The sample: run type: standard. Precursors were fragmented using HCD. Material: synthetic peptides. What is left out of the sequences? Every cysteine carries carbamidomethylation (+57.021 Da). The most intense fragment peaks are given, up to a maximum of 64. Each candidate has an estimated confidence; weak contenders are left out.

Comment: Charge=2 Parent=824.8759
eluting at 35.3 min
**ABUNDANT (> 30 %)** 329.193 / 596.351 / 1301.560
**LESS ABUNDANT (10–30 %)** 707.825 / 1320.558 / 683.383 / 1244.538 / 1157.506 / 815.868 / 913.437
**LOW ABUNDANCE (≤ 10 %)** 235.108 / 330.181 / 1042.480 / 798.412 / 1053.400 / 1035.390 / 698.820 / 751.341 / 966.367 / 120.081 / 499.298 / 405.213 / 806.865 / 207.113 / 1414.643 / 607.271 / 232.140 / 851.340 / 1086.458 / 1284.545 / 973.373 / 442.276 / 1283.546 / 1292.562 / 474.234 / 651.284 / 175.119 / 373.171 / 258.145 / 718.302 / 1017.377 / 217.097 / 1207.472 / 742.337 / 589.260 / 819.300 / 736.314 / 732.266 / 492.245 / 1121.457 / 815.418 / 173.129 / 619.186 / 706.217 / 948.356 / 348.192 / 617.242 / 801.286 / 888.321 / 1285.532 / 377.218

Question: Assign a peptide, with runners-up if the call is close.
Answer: FSIGSDEDDSPGLPGR [0.99]

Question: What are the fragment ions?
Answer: 175.119 [y1], 232.140 [y2], 329.193 [y3], 442.276 [y4], 499.298 [y5], 596.351 [y6], 683.383 [y7], 798.412 [y8], 913.437 [y9], 1042.480 [y10], 1157.506 [y11], 1244.538 [y12], 1301.560 [y13], 651.284 [y13^2+], 1414.643 [y14], 707.825 [y14^2+], 751.341 [y15^2+], 235.108 [b2], 348.192 [b3], 405.213 [b4], 492.245 [b5], 607.271 [b6], 736.314 [b7], 851.340 [b8], 966.367 [b9], 1053.400 [b10], 1207.472 [b12], 1320.558 [b13], 1283.546 [y13-H2O], 698.820 [y14-H2O^2+], 742.337 [y15-H2O^2+], 217.097 [b2-H2O], 330.181 [b3-H2O], 474.234 [b5-H2O], 589.260 [b6-H2O], 718.302 [b7-H2O], 948.356 [b9-H2O], 1035.390 [b10-H2O], 207.113 [a2], 377.218 [a4], 1292.562 [a13], 815.868 [prec-H2O^2+], 258.145 [int(SIG)], 373.171 [int(IGSD)], 120.081 [imm(F)], 1284.545 [y13-H2O M+1]

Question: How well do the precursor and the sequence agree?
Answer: The calculated m/z equals 824.8761; accordingly, the error equals -0.2 ppm.

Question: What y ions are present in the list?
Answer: y1, y2, y3, y4, y5, y6, y7, y8, y9, y10, y11, y12, y13, y14 and y15.

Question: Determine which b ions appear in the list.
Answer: b2, b3, b4, b5, b6, b7, b8, b9, b10, b12 and b13.